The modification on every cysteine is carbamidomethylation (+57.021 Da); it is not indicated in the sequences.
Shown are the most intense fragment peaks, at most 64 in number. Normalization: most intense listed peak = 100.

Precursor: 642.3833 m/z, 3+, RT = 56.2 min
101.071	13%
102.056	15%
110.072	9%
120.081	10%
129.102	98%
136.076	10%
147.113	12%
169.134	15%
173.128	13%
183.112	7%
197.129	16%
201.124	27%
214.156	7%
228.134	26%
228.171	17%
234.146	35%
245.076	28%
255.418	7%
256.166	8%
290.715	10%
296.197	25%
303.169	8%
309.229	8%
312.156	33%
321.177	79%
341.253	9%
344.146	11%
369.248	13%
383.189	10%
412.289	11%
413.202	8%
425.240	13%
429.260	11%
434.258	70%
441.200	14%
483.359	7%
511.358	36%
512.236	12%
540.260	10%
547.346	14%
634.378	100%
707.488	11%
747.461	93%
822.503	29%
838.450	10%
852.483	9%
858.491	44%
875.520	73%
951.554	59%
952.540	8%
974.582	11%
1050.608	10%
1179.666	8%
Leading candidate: VKVIAPVDEVQISILSSK [99%]
Calculated mass: 1924.1245 Da
Error: +1.9 ppm
Bonds covered: 13 of 17
Source protein: Platelet endothelial cell adhesion molecule (PECAM1, P16284)
Residues: 494-511
Taxon: Homo sapiens
Measured neutral mass: 1924.128 Da
Fragment assignments: 147.113 [y(1)], 234.146 [y(2)], 321.177 [y(3)], 434.258 [y(4)], 547.346 [y(5)], 634.378 [y(6)], 747.461 [y(7)], 875.520 [y(8)], 974.582 [y(9)], 228.171 [b(2)], 511.358 [b(5)], 707.488 [b(7)], 822.503 [b(8)], 951.554 [b(9)], 1050.608 [b(10)], 129.102 [y(1)-H2O], 303.169 [y(3)-H2O], 858.491 [y(8)-NH3], 429.260 [y(8)-H2O^2], 309.229 [b(3)-H2O], 296.197 [b(6)-NH3^2], 169.134 [internal PV-CO], 173.128 [internal IS-CO], 183.112 [internal IS-H2O], 197.129 [internal PV], 201.124 [internal IS], 228.134 [internal VQ], 245.076 [internal DE], 312.156 [internal PVD], 341.253 [internal KVI], 344.146 [internal VDE], 412.289 [internal KVIA], 441.200 [internal PVDE], 101.071 [imm Q], 102.056 [imm E]

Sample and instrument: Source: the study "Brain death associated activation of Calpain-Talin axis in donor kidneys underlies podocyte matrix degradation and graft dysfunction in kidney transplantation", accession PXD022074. Sample source (organism): Homo sapiens. Sample details: run type: fraction series; material: kidney cortex biopsy, pooled; fraction: gel slice 06. Proteolytic enzyme: trypsin. Measured on Q Exactive HF.